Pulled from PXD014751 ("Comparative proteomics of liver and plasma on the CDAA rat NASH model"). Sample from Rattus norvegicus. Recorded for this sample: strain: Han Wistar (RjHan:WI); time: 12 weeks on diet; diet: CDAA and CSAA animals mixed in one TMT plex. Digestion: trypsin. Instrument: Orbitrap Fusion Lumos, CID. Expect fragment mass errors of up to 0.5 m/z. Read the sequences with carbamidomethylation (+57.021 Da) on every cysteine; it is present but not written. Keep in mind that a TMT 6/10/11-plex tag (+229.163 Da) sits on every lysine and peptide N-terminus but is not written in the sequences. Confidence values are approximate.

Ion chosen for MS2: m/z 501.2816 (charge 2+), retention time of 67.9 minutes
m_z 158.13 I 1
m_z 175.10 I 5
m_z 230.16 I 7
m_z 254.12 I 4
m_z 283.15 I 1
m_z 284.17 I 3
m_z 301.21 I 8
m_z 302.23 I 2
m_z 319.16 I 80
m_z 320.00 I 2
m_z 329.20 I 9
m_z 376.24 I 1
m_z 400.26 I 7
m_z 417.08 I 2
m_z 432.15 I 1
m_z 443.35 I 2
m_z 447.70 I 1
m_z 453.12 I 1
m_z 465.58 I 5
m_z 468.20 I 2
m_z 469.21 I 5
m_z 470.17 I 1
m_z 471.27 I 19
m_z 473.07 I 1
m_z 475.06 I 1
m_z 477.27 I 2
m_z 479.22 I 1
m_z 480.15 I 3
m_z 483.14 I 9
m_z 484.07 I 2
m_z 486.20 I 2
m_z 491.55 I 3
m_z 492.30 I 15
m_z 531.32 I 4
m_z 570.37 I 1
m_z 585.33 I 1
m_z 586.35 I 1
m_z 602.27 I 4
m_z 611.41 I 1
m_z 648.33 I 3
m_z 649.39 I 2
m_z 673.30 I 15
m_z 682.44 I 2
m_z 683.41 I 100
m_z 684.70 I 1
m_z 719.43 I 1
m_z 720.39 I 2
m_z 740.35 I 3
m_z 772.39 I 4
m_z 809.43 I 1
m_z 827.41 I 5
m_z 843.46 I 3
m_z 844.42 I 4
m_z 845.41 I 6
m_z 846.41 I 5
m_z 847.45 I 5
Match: VAAPDGSR [0.99]
Calculated monoisotopic mass: 1000.5504 Da | Mass error: -1.8 ppm | Intensity explained: 71% | Backbone bonds with an ion: 6 of 7 | Protein: Beta-ureidopropionase (Upb1, Q03248) | Location: 319-326 | Protein's organism: Rattus norvegicus | Precursor neutral mass: 1000.549 Da
Peak annotations:
mz,ion
175.10,y1
319.16,y3
531.32,y5
602.27,y6
673.30,y7
329.20,b1
400.26,b2
471.27,b3
683.41,b5
740.35,b6
827.41,b7
301.21,a1
492.30,parent-H2O^2